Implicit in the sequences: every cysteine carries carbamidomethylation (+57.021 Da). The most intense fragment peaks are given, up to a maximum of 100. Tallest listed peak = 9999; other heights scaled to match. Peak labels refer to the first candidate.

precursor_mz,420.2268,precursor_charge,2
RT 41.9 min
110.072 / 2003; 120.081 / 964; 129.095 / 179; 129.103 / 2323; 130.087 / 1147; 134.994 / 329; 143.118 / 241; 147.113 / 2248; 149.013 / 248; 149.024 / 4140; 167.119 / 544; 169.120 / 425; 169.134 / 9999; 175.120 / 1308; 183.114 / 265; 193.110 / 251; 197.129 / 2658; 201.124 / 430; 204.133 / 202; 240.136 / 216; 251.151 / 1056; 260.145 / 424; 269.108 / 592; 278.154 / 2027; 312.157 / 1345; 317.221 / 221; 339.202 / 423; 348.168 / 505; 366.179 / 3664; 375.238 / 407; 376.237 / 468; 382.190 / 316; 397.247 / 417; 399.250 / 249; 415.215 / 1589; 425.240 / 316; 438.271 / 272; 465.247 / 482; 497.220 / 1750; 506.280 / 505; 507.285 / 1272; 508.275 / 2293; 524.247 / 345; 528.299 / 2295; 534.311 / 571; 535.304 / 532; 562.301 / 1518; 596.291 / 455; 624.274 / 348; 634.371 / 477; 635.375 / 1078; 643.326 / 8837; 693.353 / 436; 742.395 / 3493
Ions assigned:
* 147.11 = y1 +K
* 278.15 = y2 +M
* 415.22 = y3 +H
* 528.30 = y4 +L
* 643.33 = y5 +D
* 742.40 = y6 +V
* 197.13 = b2 +PV
* 312.16 = b3 +D
* 425.24 = b4 +L
* 562.30 = b5 +H
* 129.10 = y1-H2O
* 130.09 = y1-NH3
* 260.15 = y2-H2O
* 169.13 = a2
* 397.25 = a4
* 251.15 = int(LH)
* 269.11 = int(HM)
* 366.18 = int(DLH)
* 382.19 = int(LHM)
* 465.25 = int(VDLH)
* 497.22 = int(DLHM)
* 110.07 = Imm-H
Interpretation: PVDLHMK
How sure: 99%
PTMs: none | Calculated mass: 838.4371 Da | Precursor mass error: +2.3 ppm | Cleavages seen: 6 of 6 | Protein: Phosphatidate phosphatase LPIN3 (LPIN3, Q9BQK8) | Location: 73-79 | Organism: Homo sapiens | Measured neutral mass: 838.439 Da

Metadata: Biological source: Homo sapiens. Fragmented using HCD.